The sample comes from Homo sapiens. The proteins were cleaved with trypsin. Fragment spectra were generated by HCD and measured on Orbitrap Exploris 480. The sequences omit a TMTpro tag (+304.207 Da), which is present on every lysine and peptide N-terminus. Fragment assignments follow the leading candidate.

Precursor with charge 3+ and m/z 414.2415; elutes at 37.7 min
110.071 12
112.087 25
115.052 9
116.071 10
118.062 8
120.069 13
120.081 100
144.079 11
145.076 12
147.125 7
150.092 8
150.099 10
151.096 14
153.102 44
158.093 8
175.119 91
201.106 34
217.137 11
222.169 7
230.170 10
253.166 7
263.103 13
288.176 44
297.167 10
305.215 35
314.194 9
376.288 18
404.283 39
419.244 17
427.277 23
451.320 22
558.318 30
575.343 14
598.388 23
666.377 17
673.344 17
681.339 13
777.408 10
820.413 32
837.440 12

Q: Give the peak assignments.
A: 175.12 (y1 +R), 575.34 (y4 +MIR), 288.18 (y4++), 837.44 (y6 +FD), 404.28 (b1 +V), 666.38 (b3 +FD), 158.09 (y1-NH3), 314.19 (y2-NH3), 427.28 (y3-NH3), 558.32 (y4-NH3), 673.34 (y5-NH3), 820.41 (y6-NH3), 376.29 (a1), 263.10 (int FD), 112.09 (immonium R-NH3), 120.08 (immonium F), 305.22 (intact tag)

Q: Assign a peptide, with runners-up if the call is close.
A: VFDMIRR - 98%